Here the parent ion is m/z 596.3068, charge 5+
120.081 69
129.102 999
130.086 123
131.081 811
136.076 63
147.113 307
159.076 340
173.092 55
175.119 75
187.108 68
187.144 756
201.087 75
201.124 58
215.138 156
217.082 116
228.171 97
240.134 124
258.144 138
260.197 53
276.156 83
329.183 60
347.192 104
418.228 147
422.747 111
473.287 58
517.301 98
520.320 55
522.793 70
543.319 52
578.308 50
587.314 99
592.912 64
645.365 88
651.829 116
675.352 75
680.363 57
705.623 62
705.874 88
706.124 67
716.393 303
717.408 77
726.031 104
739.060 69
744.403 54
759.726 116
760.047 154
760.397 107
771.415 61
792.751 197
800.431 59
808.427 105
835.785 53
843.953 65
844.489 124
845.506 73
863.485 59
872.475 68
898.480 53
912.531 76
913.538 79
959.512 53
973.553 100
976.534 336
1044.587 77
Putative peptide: SATDVKVTADM(ox)VKEALEEAEKAQVAAEK (confidence 99%)
Mods: oxidation on M11 | Calculated mass: 2976.4961 Da | Precursor error: +0.5 ppm | Explained intensity: 61% | Backbone bonds with an ion: 17 of 27 | From protein: Laminin subunit beta-1 (LAMB1, P07942) | Location: 1584-1611 | Order not shown by the fragments: S1-A2, T3-K6, A9-V12, E14-L16, A19-E20
Annotation: y1-H2O 129.102; y1-NH3 130.086; a2 131.081; y1 147.113; b2 159.076; int(AT) 173.092; int(EA) 201.087; int(VT) 201.124; int(TD) 217.082; int(VK) 228.171; y2-H2O 258.144; y2 276.156; y3-H2O 329.183; y3 347.192; y4 418.228; y8^2 422.747; y5 517.301; y10^2 522.793; y11-H2O^2 578.308; y11^2 587.314; prec-NH3^5 592.912; y6 645.365; y12^2 651.829; y7 716.393; y20^3 726.031; y21^3 759.726; y22^3 792.751; y15^2 808.427; y8 844.489; y16^2 872.475; y10 1044.587

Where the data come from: The material is from Homo sapiens. Digestion was done with trypsin. Fragmentation type: HCD.